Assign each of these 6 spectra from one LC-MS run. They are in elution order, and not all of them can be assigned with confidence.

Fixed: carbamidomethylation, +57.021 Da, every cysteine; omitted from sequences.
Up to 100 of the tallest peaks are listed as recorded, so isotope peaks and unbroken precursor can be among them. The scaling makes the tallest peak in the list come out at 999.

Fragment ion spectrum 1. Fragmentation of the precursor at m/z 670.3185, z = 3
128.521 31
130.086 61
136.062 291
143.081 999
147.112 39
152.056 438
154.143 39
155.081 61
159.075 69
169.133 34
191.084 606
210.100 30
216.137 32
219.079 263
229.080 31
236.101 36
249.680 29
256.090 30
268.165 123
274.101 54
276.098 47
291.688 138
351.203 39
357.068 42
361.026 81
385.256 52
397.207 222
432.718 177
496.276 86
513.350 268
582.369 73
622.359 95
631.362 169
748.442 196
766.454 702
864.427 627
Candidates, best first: {"SMGTGDTPGLEVPSS(+79.97)PLRK": 0.90}
Chemical formula: C81H138N23O32PS | Calculated monoisotopic mass: 2007.9337 Da | Stretches of unproven order: S1-M2, T4-V12, P13-S15, P16-R18
Interpreted peaks:
130.086 y1-17
147.112 y1
155.081 internal PG
159.075 internal GT
191.084 a2
219.079 b2
256.090 internal TGD-18
268.165 internal PGL
274.101 internal TGD
276.098 b3
291.688 y5-98^2+
397.207 internal PGLE
432.718 y7^2+
496.276 internal PGLEV
513.350 y4
582.369 y5-98
631.362 y12-98^2+
766.454 y7-98
864.427 y7

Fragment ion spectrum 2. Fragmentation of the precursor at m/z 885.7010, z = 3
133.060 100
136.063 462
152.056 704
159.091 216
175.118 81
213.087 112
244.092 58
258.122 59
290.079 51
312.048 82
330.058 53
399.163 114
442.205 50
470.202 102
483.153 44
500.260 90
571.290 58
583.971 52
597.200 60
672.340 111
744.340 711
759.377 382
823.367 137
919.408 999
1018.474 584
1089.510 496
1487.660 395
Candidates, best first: {"S(+79.97)NSDNNLNASAPDWAVCSTATSHR": 0.45, "SNS(+79.97)DNNLNASAPDWAVCSTATSHR": 0.40}
The site of the modification is ambiguous.
Interpreted peaks for the leading candidate:
159.091 immonium W
175.118 y1
213.087 internal PD
258.122 internal WA
399.163 internal PDW
470.202 internal APDW
500.260 y4
571.290 y5
672.340 y6
744.340 y13^2+
759.377 y7
823.367 y15^2+
919.408 y8
1018.474 y9
1089.510 y10
1487.660 y13

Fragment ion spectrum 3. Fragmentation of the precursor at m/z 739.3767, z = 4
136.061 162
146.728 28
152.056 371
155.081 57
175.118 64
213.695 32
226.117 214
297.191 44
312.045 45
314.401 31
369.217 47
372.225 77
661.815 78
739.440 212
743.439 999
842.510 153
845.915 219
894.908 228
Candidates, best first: {"HLHSGQEAAS(+79.97)PGPAPSLAPGAVVPTSVIAR": 0.45, "HLHS(+79.97)GQEAASPGPAPSLAPGAVVPTSVIAR": 0.10, "other": 0.45}
The site of the modification is ambiguous.
Interpreted peaks for the leading candidate:
155.081 internal PG
175.118 y1
226.117 internal GPA
372.225 y7^2+
661.815 b14-98^2+
743.439 y7
842.510 y8
845.915 b18-98^2+
894.908 b18^2+

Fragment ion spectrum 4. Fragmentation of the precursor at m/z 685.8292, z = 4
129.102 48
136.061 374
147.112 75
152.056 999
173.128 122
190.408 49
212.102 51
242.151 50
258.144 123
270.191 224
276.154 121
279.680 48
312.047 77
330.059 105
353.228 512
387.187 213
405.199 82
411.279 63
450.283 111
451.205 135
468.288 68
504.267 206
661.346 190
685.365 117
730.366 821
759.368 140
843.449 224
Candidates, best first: {"RIT(+79.97)PLS(+79.97)LQTQGSSHETLNIVEEK": 0.75, "other": 0.25}
Interpreted peaks:
129.102 y1-18
147.112 y1
242.151 internal LQ
258.144 y2-18
270.191 b2
276.154 y2
353.228 b3-98
387.187 y3-18
405.199 y3
450.283 b4-98
451.205 b3
504.267 y4
661.346 b5
730.366 b6-98
843.449 b7-98

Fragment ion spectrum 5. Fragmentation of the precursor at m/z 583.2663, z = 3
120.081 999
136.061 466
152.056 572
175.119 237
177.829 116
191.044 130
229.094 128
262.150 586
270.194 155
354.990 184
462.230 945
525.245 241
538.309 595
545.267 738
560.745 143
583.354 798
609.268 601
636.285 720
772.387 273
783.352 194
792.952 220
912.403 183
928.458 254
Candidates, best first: {"RLS(+79.97)AQFENLM(+15.99)AESR": 0.99}
Chemical formula: C69H115N22O27PS | Calculated monoisotopic mass: 1746.7760 Da | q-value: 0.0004 | Stretches of unproven order: R1-L2, S3-Q5, N8-L9, A11-E12
Interpreted peaks:
120.081 immonium F
175.119 y1
262.150 y2
270.194 b2
462.230 y4
538.309 b5-98
545.267 y5-64
609.268 y5
636.285 b5
783.352 b6
912.403 b7
928.458 b8-98

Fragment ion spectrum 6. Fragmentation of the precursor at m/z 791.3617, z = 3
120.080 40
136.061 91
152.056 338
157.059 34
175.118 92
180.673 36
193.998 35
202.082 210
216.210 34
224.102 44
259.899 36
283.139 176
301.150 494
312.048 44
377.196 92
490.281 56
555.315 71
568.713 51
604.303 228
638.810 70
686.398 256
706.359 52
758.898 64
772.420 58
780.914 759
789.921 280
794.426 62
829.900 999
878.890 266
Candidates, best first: {"NSVLSDPGLDS(+79.97)PRTS(+79.97)PVIMAR": 0.80, "NSVLSDPGLDS(+79.97)PRT(+79.97)SPVIMAR": 0.10}
The site of the modification is ambiguous.
Interpreted peaks for the leading candidate:
175.118 y1
202.082 b2
283.139 b3-18
301.150 b3
377.196 y3
490.281 y4
555.315 y10-98^2+
604.303 y10^2+
638.810 y11-98^2+
686.398 y6
829.900 y15-98^2+
878.890 y15^2+

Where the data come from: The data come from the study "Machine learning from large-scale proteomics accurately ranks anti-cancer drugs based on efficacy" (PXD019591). The biological source of the sample is Homo sapiens. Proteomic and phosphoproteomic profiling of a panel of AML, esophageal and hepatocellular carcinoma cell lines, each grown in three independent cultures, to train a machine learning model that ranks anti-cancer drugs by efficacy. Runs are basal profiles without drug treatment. Conditions of this sample: material: cancer cell line. Protein cleavage by trypsin. Acquisition instrument: Q Exactive Plus.